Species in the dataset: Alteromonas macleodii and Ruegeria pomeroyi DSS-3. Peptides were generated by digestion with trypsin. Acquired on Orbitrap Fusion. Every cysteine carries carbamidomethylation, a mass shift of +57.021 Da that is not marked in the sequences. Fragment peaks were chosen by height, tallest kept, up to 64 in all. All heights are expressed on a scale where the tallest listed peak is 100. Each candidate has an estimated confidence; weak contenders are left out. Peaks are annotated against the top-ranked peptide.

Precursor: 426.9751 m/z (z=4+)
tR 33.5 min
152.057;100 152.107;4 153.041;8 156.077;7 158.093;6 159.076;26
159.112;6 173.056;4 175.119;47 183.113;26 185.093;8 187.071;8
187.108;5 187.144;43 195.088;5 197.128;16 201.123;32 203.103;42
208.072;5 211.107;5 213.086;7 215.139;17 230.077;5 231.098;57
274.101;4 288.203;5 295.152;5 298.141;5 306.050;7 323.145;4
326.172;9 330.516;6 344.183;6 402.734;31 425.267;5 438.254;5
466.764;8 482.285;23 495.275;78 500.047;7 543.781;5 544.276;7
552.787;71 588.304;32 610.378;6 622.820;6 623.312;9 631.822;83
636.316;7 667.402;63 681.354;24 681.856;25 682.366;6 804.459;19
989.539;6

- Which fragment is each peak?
  175.12 y1 +R; 288.20 y2 +I; 425.27 y3 +H; 482.29 y4 +G; 610.38 y5 +K; 667.40 y6 +G; 804.46 y7 +H; 402.73 y7^2+; 438.25 y8^2+ +A; 466.76 y9^2+ +G; 989.54 y10 +G; 495.28 y10^2+; 330.52 y10^3+; 552.79 y11^2+ +D; 588.30 y12^2+ +A; 631.82 y13^2+ +S; 681.35 y14^2+ +V; 215.14 b2 +IT; 344.18 b3 +E; 158.09 y1-NH3; 543.78 y11-H2O^2+; 544.28 y11-NH3^2+; 622.82 y13-H2O^2+; 623.31 y13-NH3^2+; 197.13 b2-H2O; 326.17 b3-H2O; 187.14 a2; 159.08 int(SA); 159.11 int(VS-CO); 173.06 int(DG); 187.07 int(AD); 187.11 int(VS); 195.09 int(HG); 203.10 int(TE-CO); 213.09 int(TE-H2O); 230.08 int(DGG); 231.10 int(TE); 274.10 int(SAD); 323.15 int(GGAH); 681.86 y14^2+ M+1

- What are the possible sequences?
  ITEVSADGGAHGKGHIR
Reliability: 99%